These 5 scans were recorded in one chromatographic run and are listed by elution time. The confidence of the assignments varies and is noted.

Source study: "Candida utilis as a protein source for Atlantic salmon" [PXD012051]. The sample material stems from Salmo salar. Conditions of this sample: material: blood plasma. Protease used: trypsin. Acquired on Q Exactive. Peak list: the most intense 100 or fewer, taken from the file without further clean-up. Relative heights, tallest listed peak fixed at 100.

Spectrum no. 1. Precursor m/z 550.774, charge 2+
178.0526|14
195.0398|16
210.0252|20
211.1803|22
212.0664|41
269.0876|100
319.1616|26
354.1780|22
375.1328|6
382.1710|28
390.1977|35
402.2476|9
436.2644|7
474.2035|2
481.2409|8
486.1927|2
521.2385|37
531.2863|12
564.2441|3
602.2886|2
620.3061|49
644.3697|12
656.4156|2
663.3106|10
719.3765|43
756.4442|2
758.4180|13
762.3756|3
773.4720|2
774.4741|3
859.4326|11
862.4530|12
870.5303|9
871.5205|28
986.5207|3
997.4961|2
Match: N(-17.03)NGLVVMAGDK (confidence 35%); or NN(-17.03)GLVVMAGDK (confidence 35%)
These differ only in where the modification sits.
Neutral mass: 1099.533 Da
Fragment annotation (top candidate): 319.1616 is y3, 390.1977 is y4, 521.2385 is y5, 620.3061 is y6, 719.3765 is y7, 212.0664 is b2, 269.0876 is b3, 382.1710 is b4, 481.2409 is b5, 195.0398 is b2-NH3, 354.1780 is a4, 375.1328 is internal-MAGD

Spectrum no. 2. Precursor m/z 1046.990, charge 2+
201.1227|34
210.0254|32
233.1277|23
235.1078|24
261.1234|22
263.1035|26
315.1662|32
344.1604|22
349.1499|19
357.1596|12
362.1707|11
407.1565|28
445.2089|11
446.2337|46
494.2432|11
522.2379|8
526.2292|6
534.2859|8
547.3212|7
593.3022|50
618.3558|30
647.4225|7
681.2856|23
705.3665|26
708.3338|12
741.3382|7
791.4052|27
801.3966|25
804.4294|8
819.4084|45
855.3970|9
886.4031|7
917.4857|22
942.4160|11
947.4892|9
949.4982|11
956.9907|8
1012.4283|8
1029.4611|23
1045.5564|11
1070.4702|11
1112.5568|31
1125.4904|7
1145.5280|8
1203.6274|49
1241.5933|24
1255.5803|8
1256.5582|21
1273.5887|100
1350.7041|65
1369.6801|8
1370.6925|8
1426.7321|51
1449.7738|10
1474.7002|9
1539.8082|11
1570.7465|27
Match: KMDFPSIPFSSFDFNQGK isolated at M+1 (confidence 90%)
Formula: C97H138N22O28S; Share of listed intensity explained: 42%; Neutral mass: 2091.965 Da (M+1 peak)
Fragment annotation: 446.2337 is y4, 593.3022 is y5, 708.3338 is y6, 855.3970 is y7, 942.4160 is y8, 1029.4611 is y9, 1273.5887 is y11, 1570.7465 is y14, 522.2379 is b4, 819.4084 is b7, 315.1662 is y3-NH3, 1012.4283 is y9-NH3, 1255.5803 is y11-H2O, 1256.5582 is y11-NH3, 357.1596 is b3-H2O, 801.3966 is b7-H2O, 741.3382 is b13-H2O++, 494.2432 is a4, 791.4052 is a7, 681.2856 is internal-PFSSFD

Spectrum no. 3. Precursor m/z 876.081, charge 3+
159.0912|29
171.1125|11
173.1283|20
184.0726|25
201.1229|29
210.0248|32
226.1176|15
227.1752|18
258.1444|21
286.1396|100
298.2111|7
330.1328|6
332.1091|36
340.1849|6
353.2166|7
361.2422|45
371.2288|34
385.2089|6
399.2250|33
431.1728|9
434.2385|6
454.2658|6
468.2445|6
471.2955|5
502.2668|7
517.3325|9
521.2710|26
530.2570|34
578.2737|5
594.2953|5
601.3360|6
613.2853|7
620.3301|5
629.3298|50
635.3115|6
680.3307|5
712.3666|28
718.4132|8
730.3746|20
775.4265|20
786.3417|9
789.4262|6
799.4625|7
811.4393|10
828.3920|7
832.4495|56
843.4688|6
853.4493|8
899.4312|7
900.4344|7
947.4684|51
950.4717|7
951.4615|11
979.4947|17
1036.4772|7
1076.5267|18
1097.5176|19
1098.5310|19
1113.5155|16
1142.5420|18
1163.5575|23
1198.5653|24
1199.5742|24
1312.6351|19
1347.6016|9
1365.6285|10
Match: N(+0.98)GLLMVTVTDDVSDSEDGGSNGVTLK isolated at M+2 (confidence 90%)
Formula: C107H178N28O46S; Share of listed intensity explained: 64%; Neutral mass: 2625.221 Da (M+2 peak)
Fragment annotation: 361.2422 is y3, 517.3325 is y5, 718.4132 is y7, 775.4265 is y8, 832.4495 is y9, 947.4684 is y10, 1076.5267 is y11, 1163.5575 is y12, 1365.6285 is y14, 1113.5155 is y22++, 286.1396 is b3, 399.2250 is b4, 530.2570 is b5, 629.3298 is b6, 730.3746 is b7, 1347.6016 is y14-H2O, 712.3666 is b7-H2O, 811.4393 is b8-H2O, 1142.5420 is b11-H2O, 258.1444 is a3, 371.2288 is a4, 502.2668 is a5, 601.3360 is a6, 171.1125 is internal-GL, 173.1283 is internal-VT-CO, 201.1229 is internal-VT, 227.1752 is internal-LL, 332.1091 is internal-TDD, 431.1728 is internal-VTDD

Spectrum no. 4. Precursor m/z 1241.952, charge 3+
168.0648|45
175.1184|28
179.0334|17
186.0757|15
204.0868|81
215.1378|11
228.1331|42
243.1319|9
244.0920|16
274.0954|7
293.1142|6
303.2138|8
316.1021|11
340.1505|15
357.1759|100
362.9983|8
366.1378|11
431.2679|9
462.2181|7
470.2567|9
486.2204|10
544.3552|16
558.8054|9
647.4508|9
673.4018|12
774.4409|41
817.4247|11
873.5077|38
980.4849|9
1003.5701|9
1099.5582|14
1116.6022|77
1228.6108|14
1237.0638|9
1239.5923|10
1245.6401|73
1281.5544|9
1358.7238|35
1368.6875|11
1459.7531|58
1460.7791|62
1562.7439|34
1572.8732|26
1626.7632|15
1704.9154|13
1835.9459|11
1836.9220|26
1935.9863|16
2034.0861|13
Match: INELEGNSEGSDDSKIVVMMITLENEVTELQKR isolated at M+3 (confidence 75%); or INELEGN(+0.98)SEGSDDSKIVVMMITLENEVTELQKR isolated at M+2 (confidence 15%)
Either deamidation, or the instrument picked a heavier isotope.
Neutral mass: 3722.834 Da (M+3 peak)
Fragment annotation (top candidate): 175.1184 is y1, 303.2138 is y2, 431.2679 is y3, 544.3552 is y4, 673.4018 is y5, 774.4409 is y6, 873.5077 is y7, 1116.6022 is y9, 558.8054 is y9++, 1245.6401 is y10, 1358.7238 is y11, 1459.7531 is y12, 1572.8732 is y13, 228.1331 is b2, 357.1759 is b3, 470.2567 is b4, 1099.5582 is y9-NH3, 1228.6108 is y10-NH3, 340.1505 is b3-NH3, 215.1378 is internal-IT, 243.1319 is internal-EL, 244.0920 is internal-NE, 486.2204 is internal-NELE

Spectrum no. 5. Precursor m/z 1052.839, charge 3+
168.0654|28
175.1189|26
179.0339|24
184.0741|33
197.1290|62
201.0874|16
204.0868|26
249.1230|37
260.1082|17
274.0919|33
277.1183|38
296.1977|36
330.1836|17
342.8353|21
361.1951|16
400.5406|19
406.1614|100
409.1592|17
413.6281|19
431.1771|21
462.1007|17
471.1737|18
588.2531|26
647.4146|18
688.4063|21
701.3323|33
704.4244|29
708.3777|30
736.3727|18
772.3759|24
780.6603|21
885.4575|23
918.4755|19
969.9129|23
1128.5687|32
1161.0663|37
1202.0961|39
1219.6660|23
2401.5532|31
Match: FEEMSIVPVVYNYWDQAAQIALHM(+15.99)ER isolated at M+1 (confidence 40%); or FEEMSIVPVVYN(+0.98)YWDQAAQIALHM(+15.99)ER (confidence 30%); or FEEMSIVPVVYNYWDQAAQ(+0.98)IALHM(+15.99)ER (confidence 10%); or FEEMSIVPVVYNYWDQ(+0.98)AAQIALHM(+15.99)ER (confidence 5%)
Either deamidation, or the instrument picked a heavier isotope.
Neutral mass: 3155.495 Da (M+1 peak)
Fragment annotation (top candidate): 175.1189 is y1, 588.2531 is y4, 701.3323 is y5, 772.3759 is y6, 885.4575 is y7, 277.1183 is b2, 406.1614 is b3, 708.3777 is y6-CH4SO, 249.1230 is a2, 296.1977 is internal-VPV